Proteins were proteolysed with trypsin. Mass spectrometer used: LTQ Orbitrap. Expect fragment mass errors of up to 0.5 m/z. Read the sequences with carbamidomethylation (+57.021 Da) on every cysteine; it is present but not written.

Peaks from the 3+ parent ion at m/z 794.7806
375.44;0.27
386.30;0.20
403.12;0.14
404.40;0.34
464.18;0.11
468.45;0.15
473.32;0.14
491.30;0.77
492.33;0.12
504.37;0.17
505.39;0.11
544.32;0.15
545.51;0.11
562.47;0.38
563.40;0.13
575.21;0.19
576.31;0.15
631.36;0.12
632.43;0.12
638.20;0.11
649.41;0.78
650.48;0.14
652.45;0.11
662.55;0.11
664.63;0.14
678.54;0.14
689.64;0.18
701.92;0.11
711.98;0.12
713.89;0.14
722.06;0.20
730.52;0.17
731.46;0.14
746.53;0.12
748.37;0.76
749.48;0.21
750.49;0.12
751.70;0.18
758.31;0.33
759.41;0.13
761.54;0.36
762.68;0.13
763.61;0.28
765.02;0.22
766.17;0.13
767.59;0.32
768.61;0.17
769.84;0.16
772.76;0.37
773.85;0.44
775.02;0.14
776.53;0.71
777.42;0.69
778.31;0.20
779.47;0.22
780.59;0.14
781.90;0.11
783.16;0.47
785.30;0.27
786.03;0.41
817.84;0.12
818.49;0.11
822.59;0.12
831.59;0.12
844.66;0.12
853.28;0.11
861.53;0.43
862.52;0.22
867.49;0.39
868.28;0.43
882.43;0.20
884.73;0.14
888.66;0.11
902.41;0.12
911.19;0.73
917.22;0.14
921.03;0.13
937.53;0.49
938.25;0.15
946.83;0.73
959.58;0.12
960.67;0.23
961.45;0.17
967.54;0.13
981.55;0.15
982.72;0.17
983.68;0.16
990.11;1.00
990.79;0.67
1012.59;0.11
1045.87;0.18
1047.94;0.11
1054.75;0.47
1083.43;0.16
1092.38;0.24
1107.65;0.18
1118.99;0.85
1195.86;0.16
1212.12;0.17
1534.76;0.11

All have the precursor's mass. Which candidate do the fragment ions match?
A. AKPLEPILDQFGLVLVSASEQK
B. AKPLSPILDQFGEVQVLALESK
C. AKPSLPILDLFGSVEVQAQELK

Candidate A. Matched b and y ions stand at 18 for A, 7 for B and 5 for C.

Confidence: high, 99%
What each peak is: 404.40 -> y3, 491.30 -> y4, 562.47 -> y5, 649.41 -> y6, 748.37 -> y7, 861.53 -> y8, 960.67 -> y9, 1092.38 -> y20²⁺, 711.98 -> b13²⁺, 867.49 -> b16²⁺, 911.19 -> b17²⁺, 946.83 -> b18²⁺, 990.11 -> b19²⁺, 1054.75 -> b20²⁺, 1118.99 -> b21²⁺, 386.30 -> y3-H2O, 473.32 -> y4-H2O, 959.58 -> b9-H2O, 817.84 -> y15²⁺ or b15²⁺, 492.33 -> y4 isotope, 563.40 -> y5 isotope, 650.48 -> y6 isotope